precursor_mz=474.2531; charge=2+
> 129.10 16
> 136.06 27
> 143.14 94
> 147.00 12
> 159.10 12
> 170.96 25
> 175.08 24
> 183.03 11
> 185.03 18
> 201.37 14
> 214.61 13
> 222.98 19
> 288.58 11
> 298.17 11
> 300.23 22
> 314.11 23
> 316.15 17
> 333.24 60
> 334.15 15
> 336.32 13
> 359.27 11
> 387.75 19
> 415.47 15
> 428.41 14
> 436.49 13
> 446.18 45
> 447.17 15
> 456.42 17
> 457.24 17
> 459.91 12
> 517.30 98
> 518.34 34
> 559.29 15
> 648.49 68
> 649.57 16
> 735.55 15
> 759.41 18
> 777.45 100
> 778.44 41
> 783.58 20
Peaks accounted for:
175.08 → y1+
333.24 → y3+
446.18 → y4+
517.30 → y5+
648.49 → y6+
777.45 → y7+
170.96 → b2+
300.23 → b3+
759.41 → y7-H2O+
143.14 → a2+
447.17 → y4+ isotope
518.34 → y5+ isotope
649.57 → y6+ isotope
778.44 → y7+ isotope
Plausible peptides:
- GIEMAIASR, high
Precursor mass error: +1.1 ppm | Bonds covered: 6 of 8 | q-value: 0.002

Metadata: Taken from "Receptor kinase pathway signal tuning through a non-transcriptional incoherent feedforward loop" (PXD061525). The analysed material came from Arabidopsis thaliana. Recorded for this sample: treatment: CLE45 peptide; material: roots; dose: 20 nM; time: 3 h treatment; extract: anti-GFP immunoprecipitate, gel lane 15-250 kDa. The peptides come from proteins digested with trypsin. Data acquired on Orbitrap Fusion. Fragment masses are of low resolution, good to about 0.5 m/z.